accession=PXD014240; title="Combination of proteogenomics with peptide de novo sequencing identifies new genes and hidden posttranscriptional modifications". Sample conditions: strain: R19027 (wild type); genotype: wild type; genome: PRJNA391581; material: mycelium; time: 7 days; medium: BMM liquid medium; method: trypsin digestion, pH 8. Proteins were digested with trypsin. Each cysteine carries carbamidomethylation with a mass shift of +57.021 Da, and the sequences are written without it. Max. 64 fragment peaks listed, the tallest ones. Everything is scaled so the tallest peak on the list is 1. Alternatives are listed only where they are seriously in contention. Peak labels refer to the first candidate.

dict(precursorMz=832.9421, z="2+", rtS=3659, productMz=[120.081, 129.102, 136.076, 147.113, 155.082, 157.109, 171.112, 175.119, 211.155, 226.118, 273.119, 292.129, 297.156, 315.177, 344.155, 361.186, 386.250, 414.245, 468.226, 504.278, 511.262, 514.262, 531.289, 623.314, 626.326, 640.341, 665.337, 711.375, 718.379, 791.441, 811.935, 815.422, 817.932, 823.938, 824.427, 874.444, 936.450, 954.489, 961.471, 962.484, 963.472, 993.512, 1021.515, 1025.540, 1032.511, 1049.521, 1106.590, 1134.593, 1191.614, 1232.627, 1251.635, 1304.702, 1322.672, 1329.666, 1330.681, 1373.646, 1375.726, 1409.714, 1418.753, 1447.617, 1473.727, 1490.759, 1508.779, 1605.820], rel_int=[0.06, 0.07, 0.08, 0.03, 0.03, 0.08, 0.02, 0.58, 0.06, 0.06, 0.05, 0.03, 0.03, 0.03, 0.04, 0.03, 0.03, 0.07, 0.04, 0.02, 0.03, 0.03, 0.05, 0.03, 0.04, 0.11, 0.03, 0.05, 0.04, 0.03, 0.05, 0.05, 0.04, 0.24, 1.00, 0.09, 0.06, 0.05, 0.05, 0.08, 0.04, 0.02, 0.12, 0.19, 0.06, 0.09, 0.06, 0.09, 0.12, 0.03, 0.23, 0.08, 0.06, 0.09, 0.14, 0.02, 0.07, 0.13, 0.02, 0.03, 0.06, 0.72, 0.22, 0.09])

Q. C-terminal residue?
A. Residue: arginine (R).

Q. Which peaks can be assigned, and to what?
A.
824.427 parent-NH3^2
1490.759 b14
175.119 y1
823.938 parent-H2O^2
1251.635 y11
1508.779 y14
1025.540 y9
1409.714 y13
1191.614 b11
1021.515 b9
640.341 b6
1134.593 b10
874.444 b8
1304.702 b12
157.109 y1-H2O
136.076 imm Y
414.245 b4
1375.726 b13
1473.727 b14-NH3
120.081 imm F
1322.672 y12
711.375 b7
531.289 y5
273.119 y2-NH3
954.489 y8
344.155 y3-NH3
626.326 y11^2
514.262 y5-NH3
791.441 y7
511.262 b9^2
623.314 b6-NH3
386.250 a4
361.186 y3
504.278 y9-H2O^2
171.112 internal-LG
993.512 a9

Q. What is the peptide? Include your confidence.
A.
1) RVSAPEAYFLGLADR	very high

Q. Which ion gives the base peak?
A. m/z 824.427 is labelled parent-NH3^2, which refers to the whole peptide after loss of ammonia.

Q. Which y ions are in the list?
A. y1, y3, y5, y7, y8, y9, y11, y12, y13 and y14.

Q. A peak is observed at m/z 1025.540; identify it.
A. m/z 1025.540 represents y9, namely the last 9 residues (AYFLGLADR), charge 1+.

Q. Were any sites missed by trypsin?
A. 1 left uncut: after R1.